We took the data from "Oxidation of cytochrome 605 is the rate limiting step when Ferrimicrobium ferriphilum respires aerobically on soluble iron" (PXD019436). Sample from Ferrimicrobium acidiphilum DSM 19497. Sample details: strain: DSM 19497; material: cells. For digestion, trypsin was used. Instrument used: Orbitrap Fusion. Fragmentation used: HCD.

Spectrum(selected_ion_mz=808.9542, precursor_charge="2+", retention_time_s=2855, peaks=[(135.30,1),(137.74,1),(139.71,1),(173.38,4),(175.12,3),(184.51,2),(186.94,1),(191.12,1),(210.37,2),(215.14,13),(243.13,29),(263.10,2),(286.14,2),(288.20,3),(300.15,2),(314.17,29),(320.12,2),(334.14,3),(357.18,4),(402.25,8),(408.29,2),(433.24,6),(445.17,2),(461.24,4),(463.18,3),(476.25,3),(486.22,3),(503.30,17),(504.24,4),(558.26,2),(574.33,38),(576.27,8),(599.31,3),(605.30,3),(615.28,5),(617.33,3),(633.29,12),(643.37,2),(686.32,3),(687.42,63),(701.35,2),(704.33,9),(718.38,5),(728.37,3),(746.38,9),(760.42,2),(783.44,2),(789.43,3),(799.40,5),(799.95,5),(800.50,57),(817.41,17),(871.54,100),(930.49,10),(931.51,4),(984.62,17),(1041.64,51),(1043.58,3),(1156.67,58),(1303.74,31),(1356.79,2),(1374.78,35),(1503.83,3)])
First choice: IEAFDGLAILATNLR (0.99)
PTMs: none
Theoretical neutral mass: 1615.8934 Da
Precursor mass error: +0.3 ppm
Share of listed intensity explained: 91%
Cleavages seen: 14 of 14
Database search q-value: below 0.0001
Protein match: ATP-dependent zinc metalloprotease FtsH (ftsH2, A0A0D8FQF6)
Protein positions: 571-585
Measured neutral mass: 1615.894 Da
Peak assignments:
871.54: y8
687.42: y6
1156.67: y11
800.50: y7
1041.64: y10
574.33: y5
1374.78: y13
1303.74: y12
314.17: b3
243.13: b2
817.41: b8
984.62: y9
503.30: y4
215.14: a2
633.29: b6
930.49: b9
746.38: b7
402.25: y3
576.27: b5
433.24: a4
718.38: a7
799.40: b8-H2O
799.95: prec-H2O++
615.28: b6-H2O
357.18: internal DGLA
461.24: b4
1043.58: b10
1503.83: y14
175.12: y1
463.18: internal EAFD
334.14: internal AFD
288.20: y2
558.26: b5-H2O
263.10: internal FD
643.37: y12-H2O++
286.14: internal DGL
320.12: internal FDG